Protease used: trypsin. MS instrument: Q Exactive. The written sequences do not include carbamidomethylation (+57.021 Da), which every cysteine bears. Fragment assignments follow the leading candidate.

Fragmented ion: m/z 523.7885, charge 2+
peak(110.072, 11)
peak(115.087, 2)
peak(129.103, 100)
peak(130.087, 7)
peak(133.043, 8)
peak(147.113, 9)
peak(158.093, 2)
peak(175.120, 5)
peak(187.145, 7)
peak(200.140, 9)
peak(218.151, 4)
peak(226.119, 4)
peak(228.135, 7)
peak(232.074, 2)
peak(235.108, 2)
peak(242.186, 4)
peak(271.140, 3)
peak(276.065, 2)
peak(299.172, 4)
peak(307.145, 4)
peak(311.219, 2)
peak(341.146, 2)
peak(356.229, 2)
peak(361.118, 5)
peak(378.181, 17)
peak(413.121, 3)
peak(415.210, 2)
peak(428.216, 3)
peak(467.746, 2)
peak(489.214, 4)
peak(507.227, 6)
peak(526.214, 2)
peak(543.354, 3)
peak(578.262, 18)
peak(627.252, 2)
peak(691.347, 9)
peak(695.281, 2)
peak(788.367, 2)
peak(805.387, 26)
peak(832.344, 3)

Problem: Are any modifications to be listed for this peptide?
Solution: No, none to report.

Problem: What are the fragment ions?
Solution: y1 at 147.113, y2 at 218.151, y3 at 378.181, y4 at 507.227, y5 at 578.262, y6 at 691.347, y7 at 805.387, b2 at 242.186, b3 at 356.229, b7^2 at 415.210, y1-H2O at 129.103, y1-NH3 at 130.087, y2-H2O at 200.140, y4-H2O at 489.214, y7-NH3 at 788.367, NIA internal at 299.172, AEC internal at 361.118, NIAE internal at 428.216, immonium C(cam) at 133.043

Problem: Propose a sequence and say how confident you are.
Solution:
* IKNIAECAK [secure, 99%]